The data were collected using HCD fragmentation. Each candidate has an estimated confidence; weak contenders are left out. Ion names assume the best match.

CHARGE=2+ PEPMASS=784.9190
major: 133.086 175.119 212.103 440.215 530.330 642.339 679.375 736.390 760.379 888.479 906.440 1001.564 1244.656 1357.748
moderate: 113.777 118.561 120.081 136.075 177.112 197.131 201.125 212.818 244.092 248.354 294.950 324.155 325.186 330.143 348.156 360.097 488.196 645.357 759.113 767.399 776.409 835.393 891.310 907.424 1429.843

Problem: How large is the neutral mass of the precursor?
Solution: Multiplying (m/z − 1.00728) by 2 gives a neutral mass of 1567.823 Da.

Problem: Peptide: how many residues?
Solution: A total of 13 residues.

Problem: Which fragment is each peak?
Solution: y1 175.119, y4 530.330, y5 645.357, y6 760.379, y7 888.479, y8 1001.564, y10 1244.656, y11++ 679.375, y12++ 736.390, b2 212.103, b3 325.186, b4 440.215, p-NH3++ 776.409, internal-DQ 244.092, internal-KDDE 488.196

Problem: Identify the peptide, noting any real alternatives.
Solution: PNLDQLKDDEILR [very high]

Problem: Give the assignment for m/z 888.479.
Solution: m/z 888.479 corresponds to y7, i.e. the last 7 residues (KDDEILR), charge 1+.

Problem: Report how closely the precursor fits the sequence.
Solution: Against the calculated m/z of 784.9176, the error is +1.8 ppm.